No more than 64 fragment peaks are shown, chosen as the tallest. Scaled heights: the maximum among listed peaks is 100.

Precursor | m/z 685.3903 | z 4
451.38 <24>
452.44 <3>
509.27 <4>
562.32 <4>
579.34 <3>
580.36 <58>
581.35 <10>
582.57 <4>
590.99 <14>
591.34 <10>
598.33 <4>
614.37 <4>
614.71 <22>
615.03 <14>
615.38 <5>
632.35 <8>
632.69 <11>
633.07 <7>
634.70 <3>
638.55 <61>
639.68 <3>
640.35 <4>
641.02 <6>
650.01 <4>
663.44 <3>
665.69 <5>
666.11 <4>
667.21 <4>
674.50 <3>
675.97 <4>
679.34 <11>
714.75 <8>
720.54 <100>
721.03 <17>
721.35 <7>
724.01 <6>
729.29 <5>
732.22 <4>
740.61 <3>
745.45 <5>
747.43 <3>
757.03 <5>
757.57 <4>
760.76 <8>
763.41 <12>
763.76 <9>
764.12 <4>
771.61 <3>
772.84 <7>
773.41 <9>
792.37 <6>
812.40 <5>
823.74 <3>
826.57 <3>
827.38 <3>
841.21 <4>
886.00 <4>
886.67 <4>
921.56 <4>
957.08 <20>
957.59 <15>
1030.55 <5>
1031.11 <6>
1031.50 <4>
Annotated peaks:
451.38  y1
452.44  y1 isotope
580.36  y2
581.35  y2 isotope
632.69  b6++
679.34  y3
720.54  y14-H2O+++ or b14+++
826.57  y4
957.08  b12++
Ranking:
1) [TMTpro]-EQLK[TMTpro]GVMDNFAAFVEK[TMTpro]	very strong
Modified residues: a TMTpro tag on the N-terminus, a TMTpro tag on K4 and a TMTpro tag on K16
Elemental formula: C106[13C]21H203N23[15N]6O34S
Precursor error: +1.0 ppm
Matched intensity: 38%
Cleavages seen: 5 of 15
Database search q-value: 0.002
Order not fixed by the main ion series: E1-V6, M7-A12

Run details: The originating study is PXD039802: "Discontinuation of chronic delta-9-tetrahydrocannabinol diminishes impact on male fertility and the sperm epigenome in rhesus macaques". The origin of the sample is Macaca mulatta. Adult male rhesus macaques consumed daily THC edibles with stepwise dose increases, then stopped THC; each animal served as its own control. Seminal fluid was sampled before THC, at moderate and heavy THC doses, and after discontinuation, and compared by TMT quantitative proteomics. Sample conditions: run type: fraction series; material: seminal fluid; mixed conditions: pre-THC, moderate THC, heavy THC and post-discontinuation samples plus pooled reference. Enzyme: trypsin. Instrument: Orbitrap Fusion. MS2 resolution: low (0.5 m/z tolerance).